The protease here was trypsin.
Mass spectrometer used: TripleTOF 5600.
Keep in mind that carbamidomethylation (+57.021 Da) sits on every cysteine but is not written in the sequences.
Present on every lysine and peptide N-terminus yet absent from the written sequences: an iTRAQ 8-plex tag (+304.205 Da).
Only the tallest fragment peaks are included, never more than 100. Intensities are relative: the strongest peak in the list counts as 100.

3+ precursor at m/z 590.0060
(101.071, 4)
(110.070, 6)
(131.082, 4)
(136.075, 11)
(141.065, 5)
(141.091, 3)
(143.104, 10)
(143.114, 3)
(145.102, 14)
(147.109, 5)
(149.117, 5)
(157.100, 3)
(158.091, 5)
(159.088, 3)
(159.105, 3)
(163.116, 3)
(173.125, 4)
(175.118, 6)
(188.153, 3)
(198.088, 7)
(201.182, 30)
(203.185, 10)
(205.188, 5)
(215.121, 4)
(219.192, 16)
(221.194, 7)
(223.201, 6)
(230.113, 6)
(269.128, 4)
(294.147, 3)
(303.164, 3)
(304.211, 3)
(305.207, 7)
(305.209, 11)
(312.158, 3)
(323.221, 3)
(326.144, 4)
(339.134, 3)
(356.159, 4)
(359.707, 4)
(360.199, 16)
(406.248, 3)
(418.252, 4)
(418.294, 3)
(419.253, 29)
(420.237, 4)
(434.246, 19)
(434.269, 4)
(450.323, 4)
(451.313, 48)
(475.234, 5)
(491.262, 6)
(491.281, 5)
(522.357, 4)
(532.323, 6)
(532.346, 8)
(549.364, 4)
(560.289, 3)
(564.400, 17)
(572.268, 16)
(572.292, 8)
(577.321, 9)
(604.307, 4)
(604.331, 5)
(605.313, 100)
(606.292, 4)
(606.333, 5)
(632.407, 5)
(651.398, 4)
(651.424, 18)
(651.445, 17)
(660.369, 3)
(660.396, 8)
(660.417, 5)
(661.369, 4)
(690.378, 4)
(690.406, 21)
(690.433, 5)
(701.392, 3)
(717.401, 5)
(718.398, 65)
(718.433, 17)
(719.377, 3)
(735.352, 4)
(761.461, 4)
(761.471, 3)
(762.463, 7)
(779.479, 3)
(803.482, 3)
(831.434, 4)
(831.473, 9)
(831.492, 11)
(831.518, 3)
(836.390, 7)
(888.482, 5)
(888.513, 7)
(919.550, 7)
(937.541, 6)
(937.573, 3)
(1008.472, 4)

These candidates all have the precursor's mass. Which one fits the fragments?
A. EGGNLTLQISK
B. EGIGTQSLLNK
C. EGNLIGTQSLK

Option C, EGNLIGTQSLK. Ion matches (b and y): 5 for A, 4 for B and 11 for C.

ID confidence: very strong
Annotated peaks: {"605.313": "b3", "718.398": "b4", "451.313": "y1", "690.406": "a4", "434.246": "b1", "651.424": "y3", "564.400": "y2", "831.492": "b5", "305.209": "intact tag", "577.321": "a3", "888.513": "b6", "762.463": "y4-NH3", "919.550": "y6-H2O", "491.281": "b2", "101.071": "imm Q", "937.573": "y6", "761.471": "y4-H2O", "701.392": "b4-NH3", "803.482": "a5", "779.479": "y4", "406.248": "a1"}